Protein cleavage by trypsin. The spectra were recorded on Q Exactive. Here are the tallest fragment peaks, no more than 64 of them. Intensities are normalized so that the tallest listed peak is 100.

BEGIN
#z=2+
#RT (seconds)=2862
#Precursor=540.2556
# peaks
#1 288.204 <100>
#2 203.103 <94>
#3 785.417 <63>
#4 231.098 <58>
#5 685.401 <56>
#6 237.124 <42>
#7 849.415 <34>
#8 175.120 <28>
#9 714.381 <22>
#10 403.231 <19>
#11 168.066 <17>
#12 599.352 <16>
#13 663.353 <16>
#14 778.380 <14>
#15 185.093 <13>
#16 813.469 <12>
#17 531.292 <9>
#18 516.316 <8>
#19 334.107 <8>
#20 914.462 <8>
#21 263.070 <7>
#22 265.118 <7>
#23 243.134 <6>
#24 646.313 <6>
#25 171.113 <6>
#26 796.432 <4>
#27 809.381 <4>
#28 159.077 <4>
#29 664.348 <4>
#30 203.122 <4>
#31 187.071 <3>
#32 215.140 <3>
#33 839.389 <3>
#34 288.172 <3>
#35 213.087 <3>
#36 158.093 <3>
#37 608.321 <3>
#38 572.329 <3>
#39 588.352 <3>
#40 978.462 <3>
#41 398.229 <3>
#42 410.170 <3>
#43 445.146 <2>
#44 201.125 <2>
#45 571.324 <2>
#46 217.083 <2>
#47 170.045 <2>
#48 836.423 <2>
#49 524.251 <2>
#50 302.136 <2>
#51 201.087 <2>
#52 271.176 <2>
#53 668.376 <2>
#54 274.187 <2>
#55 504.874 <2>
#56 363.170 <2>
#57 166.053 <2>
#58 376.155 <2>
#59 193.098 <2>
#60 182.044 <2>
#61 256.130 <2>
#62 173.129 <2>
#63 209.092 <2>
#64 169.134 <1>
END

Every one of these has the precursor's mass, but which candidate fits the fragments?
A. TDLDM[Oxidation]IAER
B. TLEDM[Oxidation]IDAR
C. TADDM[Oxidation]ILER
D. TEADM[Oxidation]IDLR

Option D. Counting the matched b and y ions gives 3 for A, 3 for B, 2 for C and 10 for D.

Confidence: firm, 99%
Labelled peaks:
y1: 175.120
y2: 288.204
y3: 403.231
y4: 516.316
y5: 663.353
y6: 778.380
y7: 849.415
y8: 978.462
b2: 231.098
b3: 302.136
y1-NH3: 158.093
y2-NH3: 271.176
y5-CH4SO: 599.352
y6-CH4SO: 714.381
y7-CH4SO: 785.417
y8-CH4SO: 914.462
b2-H2O: 213.087
a2: 203.103
int AD-CO: 159.077
int AD: 187.071
int EA: 201.087
int DM[Oxidation]: 263.070
int ADM[Oxidation]: 334.107
int DM[Oxidation]I: 376.155